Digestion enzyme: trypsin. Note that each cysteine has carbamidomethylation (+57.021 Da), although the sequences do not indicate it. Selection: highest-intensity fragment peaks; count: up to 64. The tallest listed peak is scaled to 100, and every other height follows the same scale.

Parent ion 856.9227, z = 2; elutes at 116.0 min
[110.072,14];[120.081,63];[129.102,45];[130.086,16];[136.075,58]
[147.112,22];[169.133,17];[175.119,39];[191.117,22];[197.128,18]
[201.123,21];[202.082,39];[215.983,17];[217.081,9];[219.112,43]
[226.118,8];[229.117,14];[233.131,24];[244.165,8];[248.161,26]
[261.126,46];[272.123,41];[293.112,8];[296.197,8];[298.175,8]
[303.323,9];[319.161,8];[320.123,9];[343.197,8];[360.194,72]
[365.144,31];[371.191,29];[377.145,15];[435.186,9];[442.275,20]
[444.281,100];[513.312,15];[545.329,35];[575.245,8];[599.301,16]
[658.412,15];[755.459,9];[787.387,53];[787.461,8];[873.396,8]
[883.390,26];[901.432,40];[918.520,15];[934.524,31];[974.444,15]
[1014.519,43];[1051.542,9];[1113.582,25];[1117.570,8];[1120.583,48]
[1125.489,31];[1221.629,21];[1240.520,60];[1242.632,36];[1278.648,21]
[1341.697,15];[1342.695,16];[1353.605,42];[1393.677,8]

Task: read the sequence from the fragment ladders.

A precursor at m/z 856.9227 with charge 2+ means a neutral mass of 1711.831 Da.

Take water plus a proton (19.018) as the start and read the y series from the C-terminus:
y1 147.112: +128.094 = K
y2 248.161: +101.049 = T
y4 444.281: +196.120 = a gap that could be P + V
y5 545.329: +101.048 = T
y6 658.412: +113.083 = L/I
y7 787.461: +129.049 = E
y8 934.524: +147.063 = F
y10 1120.583: +186.059 = a gap that could be A + D, or E + G
y11 1221.629: +101.046 = T
y12 1278.648: +57.019 = G
y13 1393.677: +115.029 = D
MH+ - last y ion: 319.16 = a gap that could be R + Y

b series read N-terminus first; origin at a proton (1.007):
b2 219.112: +218.105 = a gap that could be A + F
b4 435.186: +216.074 = a gap that could be D + T, or E + S

Joining the ladders at b 219.112 and y 1393.677: 101.06 = T

Combined: <218.105>TDGT<186.059>FELT<196.120>TK. These steps give only the mass of each gap. Read L as L or I.

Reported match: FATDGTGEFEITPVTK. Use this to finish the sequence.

FA weighs 218.106, for the gap of 218.105.
GE weighs 186.064, for the gap of 186.059.
PV weighs 196.121, for the gap of 196.120.
Peptide mass: 1711.830 Da (calculated).

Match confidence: 0.99
Interpreted peaks: 120.081: immonium F, 129.102: y1-H2O, 130.086: y1-NH3, 147.112: y1, 191.117: a2, 219.112: b2, 248.161: y2, 298.175: int TPV, 435.186: b4, 444.281: y4, 545.329: y5, 575.245: b6-H2O, 658.412: y6, 787.461: y7, 934.524: y8, 1120.583: y10, 1221.629: y11, 1278.648: y12, 1393.677: y13